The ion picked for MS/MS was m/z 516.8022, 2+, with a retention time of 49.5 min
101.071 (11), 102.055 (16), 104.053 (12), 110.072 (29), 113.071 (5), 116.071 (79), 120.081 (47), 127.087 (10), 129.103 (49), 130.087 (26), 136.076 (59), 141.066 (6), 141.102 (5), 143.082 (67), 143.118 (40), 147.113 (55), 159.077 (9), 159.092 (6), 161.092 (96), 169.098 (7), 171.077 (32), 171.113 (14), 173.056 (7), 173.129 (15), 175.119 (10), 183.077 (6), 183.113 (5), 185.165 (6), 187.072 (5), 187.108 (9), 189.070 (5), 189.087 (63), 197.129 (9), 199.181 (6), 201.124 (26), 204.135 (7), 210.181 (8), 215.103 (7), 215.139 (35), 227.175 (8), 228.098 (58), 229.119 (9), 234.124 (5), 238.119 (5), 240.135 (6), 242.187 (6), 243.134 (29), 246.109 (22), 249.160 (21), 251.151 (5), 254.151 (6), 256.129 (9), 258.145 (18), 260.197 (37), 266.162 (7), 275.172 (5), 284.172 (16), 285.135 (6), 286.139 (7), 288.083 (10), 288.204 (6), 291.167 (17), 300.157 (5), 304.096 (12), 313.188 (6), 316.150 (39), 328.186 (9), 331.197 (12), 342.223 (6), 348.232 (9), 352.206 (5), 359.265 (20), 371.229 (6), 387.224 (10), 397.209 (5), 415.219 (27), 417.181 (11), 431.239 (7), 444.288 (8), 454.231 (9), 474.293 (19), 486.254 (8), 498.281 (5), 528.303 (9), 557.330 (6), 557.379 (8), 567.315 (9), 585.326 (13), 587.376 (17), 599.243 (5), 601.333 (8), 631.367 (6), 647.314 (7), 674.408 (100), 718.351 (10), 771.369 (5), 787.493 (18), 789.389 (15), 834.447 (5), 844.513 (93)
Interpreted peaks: 147.113 = y1, 260.197 = y2, 359.265 = y3, 474.293 = y4, 587.376 = y5, 674.408 = y6, 787.493 = y7, 844.513 = y8, 189.087 = b2, 246.109 = b3, 129.103 = y1-H2O, 130.087 = y1-NH3, 242.187 = y2-H2O, 171.077 = b2-H2O, 228.098 = b3-H2O, 161.092 = a2, 240.135 = int(GIS-H2O), 258.145 = int(GIS), 316.150 = int(SLD), 328.186 = int(LDV), 371.229 = int(GISL), 415.219 = int(SLDV)
Rank 1: STGISLDVLK (prob. 99%)
Mods: none
Molecular formula: C45H81N11O16
Calculated monoisotopic mass: 1031.5863 Da
Mass error: +3.5 ppm
Explained intensity: 45%
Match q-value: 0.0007
Protein: Uncharacterized protein LOC116286862 (LOC116286862, A0A6P8H973)
Residues: 106-115
Residues the ladder does not order: S1-T2
Apparently also in the isolation window: IEIGMDVAASEFHK, 3+, precursor 516.26. Ions: 243.134 = b2, 284.172 = y2, 431.239 = y3, 647.314 = y5, 718.351 = y6, 789.389 = y7

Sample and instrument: The sample comes from Actinia fragacea. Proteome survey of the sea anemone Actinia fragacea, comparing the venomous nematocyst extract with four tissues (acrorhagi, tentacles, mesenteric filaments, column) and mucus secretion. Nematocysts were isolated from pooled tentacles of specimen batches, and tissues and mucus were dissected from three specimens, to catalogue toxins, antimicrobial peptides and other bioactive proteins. Sample details: extract: SDT buffer protein extract, trypsin digest. Enzyme used for proteolysis: trypsin. These are HCD spectra acquired on Q Exactive HF.